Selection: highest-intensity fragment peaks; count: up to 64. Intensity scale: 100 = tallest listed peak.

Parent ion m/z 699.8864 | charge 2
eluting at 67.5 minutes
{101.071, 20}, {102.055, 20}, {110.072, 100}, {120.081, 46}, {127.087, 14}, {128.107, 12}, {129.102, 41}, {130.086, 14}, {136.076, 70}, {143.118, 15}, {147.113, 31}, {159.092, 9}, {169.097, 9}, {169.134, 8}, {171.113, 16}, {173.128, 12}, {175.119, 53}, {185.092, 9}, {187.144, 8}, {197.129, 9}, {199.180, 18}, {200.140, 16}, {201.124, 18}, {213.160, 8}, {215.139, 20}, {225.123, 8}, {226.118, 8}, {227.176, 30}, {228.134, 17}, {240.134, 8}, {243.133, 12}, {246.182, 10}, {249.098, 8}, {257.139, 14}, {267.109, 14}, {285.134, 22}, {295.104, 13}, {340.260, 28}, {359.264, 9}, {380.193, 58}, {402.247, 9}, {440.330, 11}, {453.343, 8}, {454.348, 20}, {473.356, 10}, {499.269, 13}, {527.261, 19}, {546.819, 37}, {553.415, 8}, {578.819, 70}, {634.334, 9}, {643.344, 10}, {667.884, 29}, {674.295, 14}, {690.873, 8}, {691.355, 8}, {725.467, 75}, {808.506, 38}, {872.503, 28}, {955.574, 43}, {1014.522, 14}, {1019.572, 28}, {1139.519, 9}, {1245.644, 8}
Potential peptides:
- IEHFM[Oxidation]PLLVQR	firm
Formula: C64H103N17O16S
Error: +6.6 ppm
Matched intensity: 66%
Cleavages seen: 7 of 10
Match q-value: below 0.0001
Protein's organism: Homo sapiens
Observed mass: 1397.758 Da
Identified fragments:
101.071: immonium Q
102.055: immonium E
110.072: immonium H
120.081: immonium F
175.119: y1
199.180: int. LL-28
200.140: int. VQ-28
213.160: int. LV
215.139: a2
225.123: b2-18
227.176: int. LL
228.134: int. VQ
243.133: b2
249.098: int. EH-18
257.139: int. HF-28
267.109: int. EH
285.134: int. HF
380.193: b3
402.247: y3
499.269: a4
527.261: b4
546.819: y9-64^2
578.819: y9^2
634.334: y10-18^2
643.344: y10^2
667.884: prec-64^2
674.295: b5
690.873: prec-18^2
725.467: y6
808.506: y7-64
872.503: y7
955.574: y8-64
1019.572: y8

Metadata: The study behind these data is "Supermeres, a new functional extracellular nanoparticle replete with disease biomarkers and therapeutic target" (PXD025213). Taxonomy: Homo sapiens. Proteolysis: trypsin. The spectra come from Q Exactive Plus, and fragmentation was by HCD.